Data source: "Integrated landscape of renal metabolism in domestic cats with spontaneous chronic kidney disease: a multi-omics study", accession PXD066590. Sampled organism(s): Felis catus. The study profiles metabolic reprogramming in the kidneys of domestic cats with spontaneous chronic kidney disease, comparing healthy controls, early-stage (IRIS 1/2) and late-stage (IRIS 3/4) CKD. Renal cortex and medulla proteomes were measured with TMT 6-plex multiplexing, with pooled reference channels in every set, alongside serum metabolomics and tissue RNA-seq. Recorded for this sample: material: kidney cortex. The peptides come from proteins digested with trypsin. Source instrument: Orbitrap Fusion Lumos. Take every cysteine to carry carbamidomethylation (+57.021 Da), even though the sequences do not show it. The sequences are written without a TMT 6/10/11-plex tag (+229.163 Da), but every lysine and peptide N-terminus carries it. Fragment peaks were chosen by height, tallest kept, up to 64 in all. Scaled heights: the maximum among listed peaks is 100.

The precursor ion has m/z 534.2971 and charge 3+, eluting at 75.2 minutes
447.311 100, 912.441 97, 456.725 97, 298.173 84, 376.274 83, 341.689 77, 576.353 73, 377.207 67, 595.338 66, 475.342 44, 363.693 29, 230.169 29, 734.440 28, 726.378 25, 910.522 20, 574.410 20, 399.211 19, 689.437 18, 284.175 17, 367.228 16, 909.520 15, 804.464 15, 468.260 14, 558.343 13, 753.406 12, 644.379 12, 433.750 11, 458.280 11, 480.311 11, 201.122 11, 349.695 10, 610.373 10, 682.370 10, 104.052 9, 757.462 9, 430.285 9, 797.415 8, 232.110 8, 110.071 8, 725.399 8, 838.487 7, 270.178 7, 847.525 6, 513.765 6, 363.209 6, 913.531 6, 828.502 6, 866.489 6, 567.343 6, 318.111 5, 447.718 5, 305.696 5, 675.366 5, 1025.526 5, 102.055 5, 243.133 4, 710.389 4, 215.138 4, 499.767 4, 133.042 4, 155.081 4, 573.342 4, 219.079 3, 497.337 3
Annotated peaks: 376.27 -> y1 +K; 447.31 -> y2 +A; 576.35 -> y3 +E; 689.44 -> y4 +L; 804.46 -> y5 +D; 367.23 -> b1 +H; 480.31 -> b2 +L; 595.34 -> b3 +D; 298.17 -> b3²⁺; 726.38 -> b4 +M; 363.69 -> b4²⁺; 797.42 -> b5 +A; 399.21 -> b5²⁺; 912.44 -> b6 +D; 456.73 -> b6²⁺; 1025.53 -> b7 +L; 430.29 -> y2-NH3; 558.34 -> y3-H2O; 447.72 -> b6-H2O²⁺; 567.34 -> a3; 215.14 -> internal LE-CO; 243.13 -> internal LE; 318.11 -> internal DMA; 102.06 -> immonium E; 104.05 -> immonium M; 110.07 -> immonium H; 230.17 -> cleaved tag
Best match: HLDMADLEAK [firm]
Mods: only the fixed ones
Molecular formula: C64[13C]8H119N15[15N]2O21S
Calculated mass: 1599.8696 Da
Share of listed intensity explained: 63%
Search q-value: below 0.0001
Residues whose order the peaks leave open: none